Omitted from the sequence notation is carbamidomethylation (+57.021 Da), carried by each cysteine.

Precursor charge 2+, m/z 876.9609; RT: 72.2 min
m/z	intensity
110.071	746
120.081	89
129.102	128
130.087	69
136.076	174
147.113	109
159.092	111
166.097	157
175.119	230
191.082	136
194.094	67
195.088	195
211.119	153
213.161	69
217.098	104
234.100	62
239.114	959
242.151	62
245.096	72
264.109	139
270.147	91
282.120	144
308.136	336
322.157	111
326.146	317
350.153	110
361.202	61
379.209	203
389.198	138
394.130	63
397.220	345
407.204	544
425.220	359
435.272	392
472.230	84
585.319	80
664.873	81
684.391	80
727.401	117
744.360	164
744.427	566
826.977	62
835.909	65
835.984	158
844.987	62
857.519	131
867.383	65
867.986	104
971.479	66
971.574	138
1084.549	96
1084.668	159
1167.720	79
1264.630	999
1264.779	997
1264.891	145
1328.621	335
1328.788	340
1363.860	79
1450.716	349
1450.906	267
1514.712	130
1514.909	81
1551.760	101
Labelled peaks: 239.114 b2; 110.071 imm(H); 407.204 b4-H2O; 435.272 y3; 425.220 b4; 397.220 a4; 308.136 b3-H2O; 326.146 b3; 175.119 y1; 211.119 a2; 120.081 imm(F)
Putative IDs: {"HTSVPM(ox)LNLPPDLFR": "90%"}
Modifications: oxidation on M6; Monoisotopic mass: 1751.9029 Da; Precursor mass error: +2.5 ppm; Protein match: Cholesterol side-chain cleavage enzyme, mitochondrial (CYP11A1, P05108); Residues: 242-256; Measured neutral mass: 1751.907 Da; Order taken from the database: H1-T2, P5-D12, L13-F14

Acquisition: Source organism: Homo sapiens. Conditions of this sample: clinical group: histologically normal; time: adult; material: adrenal gland; extract: SDS-PAGE gel protein fractionation; method: gel fractionation, LTQ Orbitrap Elite; fraction: 14. Dissociation method: HCD.